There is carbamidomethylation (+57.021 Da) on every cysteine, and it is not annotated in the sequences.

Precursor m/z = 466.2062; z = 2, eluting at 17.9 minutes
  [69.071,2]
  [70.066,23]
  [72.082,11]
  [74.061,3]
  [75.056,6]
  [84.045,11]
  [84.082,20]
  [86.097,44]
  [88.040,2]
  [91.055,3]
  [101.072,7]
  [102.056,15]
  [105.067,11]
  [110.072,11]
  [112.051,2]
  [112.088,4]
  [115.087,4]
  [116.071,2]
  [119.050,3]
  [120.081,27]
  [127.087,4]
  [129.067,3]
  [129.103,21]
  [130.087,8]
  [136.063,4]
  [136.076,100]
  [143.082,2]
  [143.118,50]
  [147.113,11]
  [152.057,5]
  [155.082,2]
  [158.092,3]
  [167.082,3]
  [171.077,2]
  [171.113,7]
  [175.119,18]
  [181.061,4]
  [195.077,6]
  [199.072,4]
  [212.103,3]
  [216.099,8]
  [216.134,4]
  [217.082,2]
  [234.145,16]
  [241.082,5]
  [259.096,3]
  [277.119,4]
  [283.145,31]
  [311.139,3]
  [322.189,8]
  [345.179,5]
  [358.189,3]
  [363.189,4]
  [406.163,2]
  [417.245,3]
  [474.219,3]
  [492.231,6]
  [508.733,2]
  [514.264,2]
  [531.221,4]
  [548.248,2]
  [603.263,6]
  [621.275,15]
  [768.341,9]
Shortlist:
#1 YFEEESK 0.99
Modified residues: none
Chemical formula: C42H58N8O16
Monoisotopic mass: 930.3971 Da
Precursor error: +0.8 ppm
Share of listed intensity explained: 51%
Residues the ladder does not order: none
Peak identities:
  [69.071,2] <n/a>
  [70.066,23] <n/a>
  [72.082,11] <n/a>
  [74.061,3] <n/a>
  [75.056,6] <n/a>
  [84.045,11] <Imm-E-H2O>
  [84.082,20] <Imm-K-NH3>
  [86.097,44] <n/a>
  [88.040,2] <n/a>
  [91.055,3] <n/a>
  [101.072,7] <n/a>
  [102.056,15] <Imm-E>
  [105.067,11] <n/a>
  [110.072,11] <n/a>
  [112.051,2] <n/a>
  [112.088,4] <n/a>
  [115.087,4] <n/a>
  [116.071,2] <n/a>
  [119.050,3] <n/a>
  [120.081,27] <Imm-F>
  [127.087,4] <n/a>
  [129.067,3] <n/a>
  [129.103,21] <y1-H2O>
  [130.087,8] <y1-NH3>
  [136.063,4] <n/a>
  [136.076,100] <Imm-Y>
  [143.082,2] <n/a>
  [143.118,50] <n/a>
  [147.113,11] <y1>
  [152.057,5] <n/a>
  [155.082,2] <n/a>
  [158.092,3] <n/a>
  [167.082,3] <n/a>
  [171.077,2] <n/a>
  [171.113,7] <n/a>
  [175.119,18] <n/a>
  [181.061,4] <n/a>
  [195.077,6] <n/a>
  [199.072,4] <n/a>
  [212.103,3] <n/a>
  [216.099,8] <n/a>
  [216.134,4] <y2-H2O>
  [217.082,2] <n/a>
  [234.145,16] <y2>
  [241.082,5] <n/a>
  [259.096,3] <n/a>
  [277.119,4] <n/a>
  [283.145,31] <a2>
  [311.139,3] <b2>
  [322.189,8] <n/a>
  [345.179,5] <y3-H2O>
  [358.189,3] <n/a>
  [363.189,4] <y3>
  [406.163,2] <int. FEE>
  [417.245,3] <n/a>
  [474.219,3] <y4-H2O>
  [492.231,6] <y4>
  [508.733,2] <n/a>
  [514.264,2] <n/a>
  [531.221,4] <n/a>
  [548.248,2] <n/a>
  [603.263,6] <y5-H2O>
  [621.275,15] <y5>
  [768.341,9] <y6>

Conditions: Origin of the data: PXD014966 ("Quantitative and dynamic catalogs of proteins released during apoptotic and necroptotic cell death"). Material from Homo sapiens was analysed. Sample conditions: treatment: vehicle (DMSO); time: 7 h; method: label-free. Peptides were generated by digestion with trypsin. Precursor fragmentation: HCD.